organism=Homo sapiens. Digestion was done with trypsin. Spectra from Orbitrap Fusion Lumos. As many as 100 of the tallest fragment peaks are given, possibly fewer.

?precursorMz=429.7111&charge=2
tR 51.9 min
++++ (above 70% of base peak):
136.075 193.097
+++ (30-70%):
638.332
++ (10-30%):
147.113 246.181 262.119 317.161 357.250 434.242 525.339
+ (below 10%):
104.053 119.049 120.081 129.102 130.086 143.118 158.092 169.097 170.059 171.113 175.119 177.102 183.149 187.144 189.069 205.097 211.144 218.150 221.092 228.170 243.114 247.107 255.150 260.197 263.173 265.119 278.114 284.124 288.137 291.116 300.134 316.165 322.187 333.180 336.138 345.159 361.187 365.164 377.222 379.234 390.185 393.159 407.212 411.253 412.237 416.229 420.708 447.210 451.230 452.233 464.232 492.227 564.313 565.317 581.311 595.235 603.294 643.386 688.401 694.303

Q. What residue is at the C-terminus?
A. Lysine, symbol K.

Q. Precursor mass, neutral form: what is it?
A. 857.408 Da, which is the difference m/z − 1.00728 multiplied by 2.

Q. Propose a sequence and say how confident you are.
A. GYGFGMVK
Estimated confidence: confident, 99%

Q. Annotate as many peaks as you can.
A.
y1 147.113
y2 246.181
y3 377.222
y4 434.242
y5 581.311
y6 638.332
b2 221.092
b3 278.114
y1-18 129.102
y1-17 130.086
y2-18 228.170
y4-18 416.229
b6-18 595.235
b7-18 694.303
a2 193.097
precursor-18^2 420.708
internal GF-28 177.102
internal GM 189.069
internal GF 205.097
internal GFG 262.119
internal GMV 288.137
internal FGM 336.138
internal GFGM 393.159
Imm-M 104.053
Imm-F 120.081
Imm-Y 136.075